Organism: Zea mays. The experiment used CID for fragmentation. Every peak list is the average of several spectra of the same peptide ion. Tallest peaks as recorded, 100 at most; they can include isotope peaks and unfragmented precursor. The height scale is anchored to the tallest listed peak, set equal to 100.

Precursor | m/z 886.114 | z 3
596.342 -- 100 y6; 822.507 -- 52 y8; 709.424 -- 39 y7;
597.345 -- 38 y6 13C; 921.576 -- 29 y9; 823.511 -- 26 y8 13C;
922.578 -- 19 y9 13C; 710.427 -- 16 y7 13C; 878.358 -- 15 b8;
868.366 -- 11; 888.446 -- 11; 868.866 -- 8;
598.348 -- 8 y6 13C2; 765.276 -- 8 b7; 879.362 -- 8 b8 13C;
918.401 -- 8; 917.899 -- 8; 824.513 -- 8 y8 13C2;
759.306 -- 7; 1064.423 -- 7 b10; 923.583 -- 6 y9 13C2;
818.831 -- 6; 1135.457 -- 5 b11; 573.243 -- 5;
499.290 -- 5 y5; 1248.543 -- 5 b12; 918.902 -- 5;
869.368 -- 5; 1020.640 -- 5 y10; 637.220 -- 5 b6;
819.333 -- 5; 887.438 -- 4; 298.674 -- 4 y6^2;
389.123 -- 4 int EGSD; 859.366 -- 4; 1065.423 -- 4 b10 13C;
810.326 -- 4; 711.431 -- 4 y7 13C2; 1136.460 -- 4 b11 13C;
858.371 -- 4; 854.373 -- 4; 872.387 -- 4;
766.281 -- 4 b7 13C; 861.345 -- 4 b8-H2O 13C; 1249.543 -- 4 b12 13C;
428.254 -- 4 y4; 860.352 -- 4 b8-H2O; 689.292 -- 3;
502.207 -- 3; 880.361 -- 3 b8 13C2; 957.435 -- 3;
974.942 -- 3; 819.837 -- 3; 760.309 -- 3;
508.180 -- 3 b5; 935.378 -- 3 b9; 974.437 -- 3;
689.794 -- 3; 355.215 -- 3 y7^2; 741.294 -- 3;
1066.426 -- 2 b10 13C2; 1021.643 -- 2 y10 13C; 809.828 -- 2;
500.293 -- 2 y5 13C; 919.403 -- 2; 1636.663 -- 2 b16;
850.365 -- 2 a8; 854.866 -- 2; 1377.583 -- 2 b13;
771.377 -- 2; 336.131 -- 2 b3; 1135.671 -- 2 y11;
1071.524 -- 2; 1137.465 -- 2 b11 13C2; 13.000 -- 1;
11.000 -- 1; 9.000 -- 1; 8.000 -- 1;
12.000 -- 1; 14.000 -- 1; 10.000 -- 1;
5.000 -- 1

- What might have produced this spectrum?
  GFMGDEQLGEALEGSDVVIIPAGVPR, 99%